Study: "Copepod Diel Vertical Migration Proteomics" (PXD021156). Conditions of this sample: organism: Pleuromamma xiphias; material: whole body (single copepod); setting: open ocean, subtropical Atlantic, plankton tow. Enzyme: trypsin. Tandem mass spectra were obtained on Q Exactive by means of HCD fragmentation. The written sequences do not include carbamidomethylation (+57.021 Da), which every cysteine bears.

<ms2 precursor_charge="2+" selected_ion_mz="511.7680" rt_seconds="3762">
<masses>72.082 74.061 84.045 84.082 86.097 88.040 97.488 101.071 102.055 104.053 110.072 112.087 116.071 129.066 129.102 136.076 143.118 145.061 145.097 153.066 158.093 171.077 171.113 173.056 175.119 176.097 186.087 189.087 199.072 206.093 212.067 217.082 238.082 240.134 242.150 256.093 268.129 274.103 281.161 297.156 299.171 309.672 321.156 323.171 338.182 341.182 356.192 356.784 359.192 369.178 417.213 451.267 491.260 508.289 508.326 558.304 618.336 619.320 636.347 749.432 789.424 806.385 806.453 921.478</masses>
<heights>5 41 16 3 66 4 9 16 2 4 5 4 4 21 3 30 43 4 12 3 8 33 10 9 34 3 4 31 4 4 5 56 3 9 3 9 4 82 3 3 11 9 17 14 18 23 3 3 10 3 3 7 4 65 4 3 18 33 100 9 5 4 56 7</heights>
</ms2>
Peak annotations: a1 = 74.061, imm(Q-NH3) = 84.045, imm(L/I) = 86.097, imm(D) = 88.040, imm(Q) = 101.071, imm(R-NH3) = 112.087, imm(Y) = 136.076, internal GI-CO = 143.118, internal DG-CO = 145.061, y1-NH3 = 158.093, internal GI = 171.113, internal DG = 173.056, y1 = 175.119, internal QG = 186.087, a2 = 189.087, b2-H2O = 199.072, b2 = 217.082, internal IQ = 242.150, b3-H2O = 256.093, b3 = 274.103, internal GIQ = 299.171, y2-NH3 = 321.156, y2 = 338.182, internal GIQG = 356.192, b4-H2O = 369.178, y3 = 451.267, y4-NH3 = 491.260, y4 = 508.289, y5-NH3 = 619.320, y5 = 636.347, y6 = 749.432, y7-NH3 = 789.424, y7 = 806.453, y8 = 921.478
ID: TDGIQGLYR
Estimated confidence: 0.99
Modified residues: none
Elemental formula: C44H71N13O15
Calculated monoisotopic mass: 1021.5193 Da
Intensity explained: 78%
Bond coverage: 8 of 8
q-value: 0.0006
Order taken from the database: none